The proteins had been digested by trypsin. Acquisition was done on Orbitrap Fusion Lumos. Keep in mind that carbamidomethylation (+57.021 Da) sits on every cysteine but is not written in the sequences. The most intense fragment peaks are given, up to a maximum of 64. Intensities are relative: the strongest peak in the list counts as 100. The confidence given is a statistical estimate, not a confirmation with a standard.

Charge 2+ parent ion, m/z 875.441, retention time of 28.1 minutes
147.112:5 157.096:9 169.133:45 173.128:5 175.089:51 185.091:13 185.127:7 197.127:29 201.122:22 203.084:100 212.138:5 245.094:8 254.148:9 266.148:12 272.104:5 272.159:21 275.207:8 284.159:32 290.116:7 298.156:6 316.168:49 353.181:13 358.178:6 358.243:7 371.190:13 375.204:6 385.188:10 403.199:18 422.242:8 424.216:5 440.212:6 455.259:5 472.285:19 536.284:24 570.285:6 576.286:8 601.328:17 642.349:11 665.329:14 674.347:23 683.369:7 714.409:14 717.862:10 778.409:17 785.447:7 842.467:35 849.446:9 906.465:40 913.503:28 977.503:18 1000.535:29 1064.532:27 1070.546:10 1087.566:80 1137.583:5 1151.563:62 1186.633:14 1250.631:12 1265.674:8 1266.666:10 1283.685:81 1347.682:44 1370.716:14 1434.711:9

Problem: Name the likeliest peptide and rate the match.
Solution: MALSPVSSAGALENM(+15.99)KK 0.99

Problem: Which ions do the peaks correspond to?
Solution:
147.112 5 y1
157.096 9 internal SP-CO
169.133 45 internal PV-CO
173.128 5 internal LS-CO
175.089 51 a2
185.091 13 internal SP
185.127 7 internal AL
197.127 29 internal PV
201.122 22 internal LS
203.084 100 b2
212.138 5 n/a
245.094 8 n/a
254.148 9 internal ALS-H2O
266.148 12 internal SPV-H2O
272.104 5 n/a
272.159 21 internal ALS
275.207 8 y2
284.159 32 internal SPV
290.116 7 n/a
298.156 6 b3-H2O
316.168 49 b3
353.181 13 n/a
358.178 6 n/a
358.243 7 y3-CH4SO
371.190 13 internal SPVS
375.204 6 a4
385.188 10 b4-H2O
403.199 18 b4
422.242 8 y3
424.216 5 n/a
440.212 6 n/a
455.259 5 n/a
472.285 19 y4-CH4SO
536.284 24 y4
570.285 6 n/a
576.286 8 y11++
601.328 17 y5-CH4SO
642.349 11 y13-CH4SO++
665.329 14 y5
674.347 23 y13++
683.369 7 n/a
714.409 14 y6-CH4SO
717.862 10 y14++
778.409 17 y6
785.447 7 y7-CH4SO
842.467 35 y8-CH4SO
849.446 9 y7
906.465 40 y8
913.503 28 y9-CH4SO
977.503 18 y9
1000.535 29 y10-CH4SO
1064.532 27 y10
1070.546 10 n/a
1087.566 80 y11-CH4SO
1137.583 5 n/a
1151.563 62 y11
1186.633 14 y12-CH4SO
1250.631 12 y12
1265.674 8 n/a
1266.666 10 n/a
1283.685 81 y13-CH4SO
1347.682 44 y13
1370.716 14 y14-CH4SO
1434.711 9 y14

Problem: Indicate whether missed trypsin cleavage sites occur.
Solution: 1: after K16.